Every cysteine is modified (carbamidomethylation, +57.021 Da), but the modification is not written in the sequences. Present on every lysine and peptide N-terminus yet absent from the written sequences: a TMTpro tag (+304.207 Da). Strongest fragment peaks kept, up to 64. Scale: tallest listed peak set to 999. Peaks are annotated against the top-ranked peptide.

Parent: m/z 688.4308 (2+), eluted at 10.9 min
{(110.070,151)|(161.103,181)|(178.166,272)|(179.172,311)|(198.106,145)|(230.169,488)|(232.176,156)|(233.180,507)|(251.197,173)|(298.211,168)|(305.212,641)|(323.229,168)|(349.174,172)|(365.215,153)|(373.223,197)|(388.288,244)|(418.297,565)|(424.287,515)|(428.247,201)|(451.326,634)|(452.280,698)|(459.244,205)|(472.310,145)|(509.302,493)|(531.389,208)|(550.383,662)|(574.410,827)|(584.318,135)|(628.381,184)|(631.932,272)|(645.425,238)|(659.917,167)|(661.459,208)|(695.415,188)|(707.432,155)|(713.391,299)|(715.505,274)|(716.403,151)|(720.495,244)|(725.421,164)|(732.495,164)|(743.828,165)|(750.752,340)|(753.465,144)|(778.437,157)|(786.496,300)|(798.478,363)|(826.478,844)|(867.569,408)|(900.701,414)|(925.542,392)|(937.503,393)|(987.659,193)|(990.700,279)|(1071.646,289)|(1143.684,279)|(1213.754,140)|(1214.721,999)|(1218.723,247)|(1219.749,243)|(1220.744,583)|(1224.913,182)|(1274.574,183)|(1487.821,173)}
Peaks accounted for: y1 451.326, y2 550.383, y4 720.495, y5 867.569, b1 452.280, b2 509.302, b4 713.391, b5 826.478, b6 925.542, a1 424.287, a3 628.381, a5 798.478, intact tag 305.212
Best match: FGFGLVK - 98%
Modifications: only the fixed ones; Molecular formula: C55[13C]14H108N10[15N]4O14; Calculated monoisotopic mass: 1374.8521 Da; Error: -3.6 ppm; Intensity explained: 32%; Bond coverage: 6 of 6; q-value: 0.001; Protein's organism: Homo sapiens; Observed mass: 1374.847 Da

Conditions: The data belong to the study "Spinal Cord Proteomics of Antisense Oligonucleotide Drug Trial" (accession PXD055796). Source organism: Homo sapiens. Recorded for this sample: run type: fraction series; material: spinal cord tissue; extract: high-pH reversed-phase peptide fraction; fraction: 49. Cleavage enzyme: trypsin. How were the spectra acquired? On Orbitrap Astral, using HCD.